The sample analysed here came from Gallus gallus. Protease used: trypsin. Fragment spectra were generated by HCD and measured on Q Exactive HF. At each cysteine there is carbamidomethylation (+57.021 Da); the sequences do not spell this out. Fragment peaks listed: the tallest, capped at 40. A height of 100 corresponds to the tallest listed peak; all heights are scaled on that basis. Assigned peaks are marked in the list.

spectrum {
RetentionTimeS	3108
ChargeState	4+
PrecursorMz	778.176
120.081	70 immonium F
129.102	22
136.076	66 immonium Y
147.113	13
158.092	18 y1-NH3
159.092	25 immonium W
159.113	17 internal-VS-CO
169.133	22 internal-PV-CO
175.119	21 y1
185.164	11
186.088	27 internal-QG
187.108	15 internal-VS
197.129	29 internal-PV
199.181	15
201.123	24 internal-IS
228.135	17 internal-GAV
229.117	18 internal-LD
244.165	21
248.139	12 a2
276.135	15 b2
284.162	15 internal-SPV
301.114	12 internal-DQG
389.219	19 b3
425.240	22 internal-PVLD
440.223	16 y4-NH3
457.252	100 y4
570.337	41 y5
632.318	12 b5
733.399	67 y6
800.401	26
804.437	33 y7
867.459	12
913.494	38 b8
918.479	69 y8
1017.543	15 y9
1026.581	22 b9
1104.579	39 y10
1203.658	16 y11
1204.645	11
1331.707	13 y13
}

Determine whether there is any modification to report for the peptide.
The answer is no.

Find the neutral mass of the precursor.
Result 3108.675 Da; calc: (m/z − 1.00728) × 4.

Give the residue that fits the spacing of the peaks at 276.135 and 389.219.
Observed difference: 113.084. Matching residue: leucine or isoleucine (L/I). Residue mass: 113.084.

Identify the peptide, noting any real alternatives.
QFLWGPALLISPVLDQGAVSVNAYLPNAR 0.98

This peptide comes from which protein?
Maltase-glucoamylase (MGAM, A0A8V0XE23), residues 1612 to 1640.